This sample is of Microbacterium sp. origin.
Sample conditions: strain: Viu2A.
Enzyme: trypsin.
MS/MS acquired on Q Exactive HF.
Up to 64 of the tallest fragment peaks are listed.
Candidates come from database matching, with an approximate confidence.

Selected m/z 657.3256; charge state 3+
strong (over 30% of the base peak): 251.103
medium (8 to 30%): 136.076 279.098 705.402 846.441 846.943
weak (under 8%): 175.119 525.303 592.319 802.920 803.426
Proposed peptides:
  DYSSLEIDRADLFGNVR (prob. 90%)
Modifications: none
Formula: C85H132N24O30
Precursor error: +0.4 ppm
Stretches of unproven order: D1-Y2, S4-D11, F13-V16
Identified fragments: 136.076 is imm Y | 175.119 is y1+ | 251.103 is a2+ | 279.098 is b2+ | 592.319 is y5+ | 705.402 is y6+ | 802.920 is y14++ | 803.426 is y14++ iso1 | 846.441 is y15++ | 846.943 is y15++ iso1